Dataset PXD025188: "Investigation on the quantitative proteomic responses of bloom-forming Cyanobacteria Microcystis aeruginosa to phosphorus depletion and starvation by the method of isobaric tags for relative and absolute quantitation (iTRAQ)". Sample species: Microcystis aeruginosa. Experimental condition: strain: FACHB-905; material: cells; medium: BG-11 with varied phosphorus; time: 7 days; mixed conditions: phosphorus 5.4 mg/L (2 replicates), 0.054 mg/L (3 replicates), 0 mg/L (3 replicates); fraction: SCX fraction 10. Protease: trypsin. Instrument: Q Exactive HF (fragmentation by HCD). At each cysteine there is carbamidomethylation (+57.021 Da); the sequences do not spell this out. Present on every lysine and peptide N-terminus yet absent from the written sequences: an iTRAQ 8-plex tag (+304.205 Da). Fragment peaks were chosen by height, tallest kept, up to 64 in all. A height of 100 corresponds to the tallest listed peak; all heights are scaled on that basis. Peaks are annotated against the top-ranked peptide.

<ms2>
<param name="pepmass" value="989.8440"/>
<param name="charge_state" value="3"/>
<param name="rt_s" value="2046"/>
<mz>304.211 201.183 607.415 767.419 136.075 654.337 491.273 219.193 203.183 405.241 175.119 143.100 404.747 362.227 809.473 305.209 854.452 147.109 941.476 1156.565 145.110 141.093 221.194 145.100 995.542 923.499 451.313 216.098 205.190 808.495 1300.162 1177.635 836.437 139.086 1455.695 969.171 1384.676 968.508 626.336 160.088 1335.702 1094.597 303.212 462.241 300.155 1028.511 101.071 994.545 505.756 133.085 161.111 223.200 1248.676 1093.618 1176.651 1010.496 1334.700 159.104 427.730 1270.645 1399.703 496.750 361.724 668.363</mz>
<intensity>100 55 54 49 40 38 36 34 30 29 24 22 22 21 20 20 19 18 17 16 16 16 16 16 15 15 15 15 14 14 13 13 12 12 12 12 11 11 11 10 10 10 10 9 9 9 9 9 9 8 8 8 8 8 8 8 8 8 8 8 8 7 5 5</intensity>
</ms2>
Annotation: 175.12 y1 +R, 607.42 y2 +K, 304.21 y2++, 361.72 y3++ +N[Deamidated], 809.47 y4 +S, 405.24 y4++, 995.54 y6 +AD, 1094.60 y7 +V, 1399.70 y10 +SAM[Oxidation], 362.23 b1 +G, 491.27 b2 +E, 654.34 b3 +Y, 767.42 b4 +L, 854.45 b5 +S, 941.48 b6 +S, 1028.51 b7 +S, 1156.57 b8 +Q, 1384.68 b10 +LD, 1177.64 y8-CH4SO, 1248.68 y9-CH4SO, 1335.70 y10-CH4SO, 836.44 b5-H2O, 1010.50 b7-H2O, 626.34 a3, 968.51 precursor-CH4SO+++, 216.10 internal SQ, 300.16 internal LDA, 101.07 Q immonium, 136.08 Y immonium, 305.21 intact tag
Plausible peptides:
#1 GEYLSSSQLDALSAM[Oxidation]VADSN[Deamidated]KR (very high, 99%)
Molecular formula: C111[13C]14H207N33[15N]2O45S | Theoretical neutral mass: 2966.5116 Da | Intensity explained: 57% | Bonds covered: 16 of 21 | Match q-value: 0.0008 | Protein's organism: Microcystis aeruginosa | Measured neutral mass: 2966.510 Da | Residues whose order the peaks leave open: L9-D10, A11-L12, S13-M15, A17-D18